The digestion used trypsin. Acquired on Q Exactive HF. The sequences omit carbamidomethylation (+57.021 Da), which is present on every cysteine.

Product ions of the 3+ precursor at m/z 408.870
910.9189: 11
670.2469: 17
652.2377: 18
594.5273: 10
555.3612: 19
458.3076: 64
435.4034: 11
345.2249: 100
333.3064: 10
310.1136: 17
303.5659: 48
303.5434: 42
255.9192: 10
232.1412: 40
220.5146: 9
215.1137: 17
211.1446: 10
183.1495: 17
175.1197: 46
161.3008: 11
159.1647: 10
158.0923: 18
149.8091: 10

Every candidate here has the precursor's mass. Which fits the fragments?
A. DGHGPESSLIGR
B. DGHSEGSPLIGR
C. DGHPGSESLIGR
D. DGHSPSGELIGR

Answer: B
Matches among the b and y ions: 5 for A, 7 for B, 5 for C and 5 for D.

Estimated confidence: firm, 99%
Peak assignments: 175.1197 = y1 +R | 232.1412 = y2 +G | 345.2249 = y3 +I | 458.3076 = y4 +L | 555.3612 = y5 +P | 310.1136 = b3 +DGH | 670.2469 = b7 | 158.0923 = y1-NH3 | 215.1137 = y2-NH3 | 652.2377 = b7-H2O | 183.1495 = internal PL-CO | 211.1446 = internal PL